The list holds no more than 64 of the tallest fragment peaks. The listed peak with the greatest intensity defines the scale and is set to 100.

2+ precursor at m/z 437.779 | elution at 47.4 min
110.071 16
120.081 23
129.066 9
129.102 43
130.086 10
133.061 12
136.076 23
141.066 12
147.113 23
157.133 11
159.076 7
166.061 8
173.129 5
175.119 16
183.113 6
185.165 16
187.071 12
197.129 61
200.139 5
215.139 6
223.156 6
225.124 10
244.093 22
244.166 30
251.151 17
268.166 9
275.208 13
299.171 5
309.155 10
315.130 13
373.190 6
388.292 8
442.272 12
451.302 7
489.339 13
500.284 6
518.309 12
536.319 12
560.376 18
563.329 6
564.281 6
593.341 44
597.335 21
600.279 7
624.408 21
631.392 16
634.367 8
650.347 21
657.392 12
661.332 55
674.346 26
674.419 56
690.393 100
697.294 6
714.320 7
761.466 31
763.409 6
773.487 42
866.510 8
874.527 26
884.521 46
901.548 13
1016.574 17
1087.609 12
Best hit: LHGPLLPK
Posterior probability: 98%
Monoisotopic mass: 873.5436 Da | Intensity explained: 19% | Precursor neutral mass: 873.543 Da
Annotation: 110.071 [immonium H], 129.102 [y1-H2O], 130.086 [y1-NH3], 147.113 [y1], 223.156 [a2], 244.166 [y2], 251.151 [b2], 518.309 [b5], 624.408 [y6], 631.392 [b6], 761.466 [y7]

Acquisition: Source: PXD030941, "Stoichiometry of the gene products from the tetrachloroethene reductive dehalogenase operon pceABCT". Cleaved with trypsin. Recorded on Orbitrap Exploris 480.